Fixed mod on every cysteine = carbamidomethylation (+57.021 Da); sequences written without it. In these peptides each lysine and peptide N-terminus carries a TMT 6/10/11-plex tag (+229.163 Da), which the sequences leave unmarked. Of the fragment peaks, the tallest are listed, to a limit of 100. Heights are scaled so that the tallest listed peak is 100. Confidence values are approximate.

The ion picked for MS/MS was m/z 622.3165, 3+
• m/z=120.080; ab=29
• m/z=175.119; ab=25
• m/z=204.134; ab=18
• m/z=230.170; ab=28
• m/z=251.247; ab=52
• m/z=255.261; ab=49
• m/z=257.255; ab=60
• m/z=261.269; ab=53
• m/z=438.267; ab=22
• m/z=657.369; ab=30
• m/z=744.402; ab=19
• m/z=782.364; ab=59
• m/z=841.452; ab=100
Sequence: AHNDDLEPSPGNTLR
Match probability: 0.90
Share of listed intensity explained: 52%
Neutral mass: 1863.928 Da
Identified fragments:
- y1, 175.12
- y6, 657.37
- y7, 744.40
- y8, 841.45
- b2, 438.27
- b5, 782.36
- intact tag, 230.17

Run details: The sample material stems from Mytilus galloprovincialis. The sample: run type: fraction series; material: gills; mixed conditions: control, solvent control (acetone) and TDCPP 10 µg/L at 7 and 28 days; extract: high pH reversed-phase peptide fraction; fraction: fraction 1. Proteins were proteolysed with trypsin. The instrument in this experiment was LTQ Orbitrap Elite.